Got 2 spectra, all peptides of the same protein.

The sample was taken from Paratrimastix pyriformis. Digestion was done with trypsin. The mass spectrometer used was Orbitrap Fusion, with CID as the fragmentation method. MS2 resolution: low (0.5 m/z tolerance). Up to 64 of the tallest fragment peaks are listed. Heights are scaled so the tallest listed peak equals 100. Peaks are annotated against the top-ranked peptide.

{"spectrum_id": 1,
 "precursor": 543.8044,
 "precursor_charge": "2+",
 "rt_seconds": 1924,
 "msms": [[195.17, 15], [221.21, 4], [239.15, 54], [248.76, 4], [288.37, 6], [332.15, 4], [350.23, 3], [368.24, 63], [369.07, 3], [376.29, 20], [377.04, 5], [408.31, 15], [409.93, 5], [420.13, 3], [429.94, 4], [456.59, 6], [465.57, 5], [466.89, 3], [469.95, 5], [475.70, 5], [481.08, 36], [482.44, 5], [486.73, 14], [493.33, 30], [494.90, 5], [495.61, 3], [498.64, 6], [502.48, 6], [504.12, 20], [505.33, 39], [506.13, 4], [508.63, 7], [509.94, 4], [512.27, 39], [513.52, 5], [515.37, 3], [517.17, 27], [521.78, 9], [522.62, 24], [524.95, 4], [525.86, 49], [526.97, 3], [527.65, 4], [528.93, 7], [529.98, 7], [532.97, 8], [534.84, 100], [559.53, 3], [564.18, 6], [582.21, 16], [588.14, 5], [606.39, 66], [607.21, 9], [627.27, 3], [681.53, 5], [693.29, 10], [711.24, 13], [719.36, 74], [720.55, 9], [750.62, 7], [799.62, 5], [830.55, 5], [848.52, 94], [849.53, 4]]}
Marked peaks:
221.21 → b2-18
239.15 → b2
350.23 → b3-18
368.24 → b3
369.07 → b3 13C
376.29 → y1
493.33 → y6^2
505.33 → y2
534.84 → prec-18^2
582.21 → b5
606.39 → y3
607.21 → y3 13C
693.29 → b6-18
711.24 → b6
719.36 → y4
720.55 → y4 13C
830.55 → y5-18
848.52 → y5
849.53 → y5 13C
Peptide: THELTEK(tmt)
Assignment confidence: 0.99

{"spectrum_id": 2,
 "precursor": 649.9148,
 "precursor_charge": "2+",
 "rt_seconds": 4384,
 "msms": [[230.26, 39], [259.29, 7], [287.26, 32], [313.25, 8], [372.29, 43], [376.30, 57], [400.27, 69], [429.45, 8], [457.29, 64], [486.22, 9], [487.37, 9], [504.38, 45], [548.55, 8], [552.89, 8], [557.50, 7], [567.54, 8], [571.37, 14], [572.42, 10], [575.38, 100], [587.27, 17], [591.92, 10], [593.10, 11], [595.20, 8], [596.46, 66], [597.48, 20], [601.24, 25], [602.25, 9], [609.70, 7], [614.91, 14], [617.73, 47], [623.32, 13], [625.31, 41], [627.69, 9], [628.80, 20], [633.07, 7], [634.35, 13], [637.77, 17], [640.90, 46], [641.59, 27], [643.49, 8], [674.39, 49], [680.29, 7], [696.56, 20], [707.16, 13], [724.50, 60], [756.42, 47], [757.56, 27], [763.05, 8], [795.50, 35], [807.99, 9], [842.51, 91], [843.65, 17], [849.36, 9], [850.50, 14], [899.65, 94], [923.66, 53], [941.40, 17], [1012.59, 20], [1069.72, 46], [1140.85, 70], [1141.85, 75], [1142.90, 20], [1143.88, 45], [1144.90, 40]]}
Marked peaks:
259.29 → a1
287.26 → b1
372.29 → a2
376.30 → y1
400.27 → b2
429.45 → a3
457.29 → b3
504.38 → y2
557.50 → y3-18
575.38 → y3
625.31 → b5
640.90 → prec-18^2
674.39 → y4
724.50 → b6
795.50 → b7
842.51 → y6
843.65 → y6 13C
899.65 → y7
923.66 → b8
1012.59 → y8
Peptide: (tmt)-GLGPAVAQK(tmt)
Assignment confidence: 0.99

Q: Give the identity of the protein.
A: Uncharacterized protein (PAPYR_829, A0ABQ8UW42).

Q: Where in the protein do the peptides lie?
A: THELTEK (103-109), GLGPAVAQK (178-186).

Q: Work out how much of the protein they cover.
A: Of the 898 residues in the protein, the peptides cover 16, or 2%.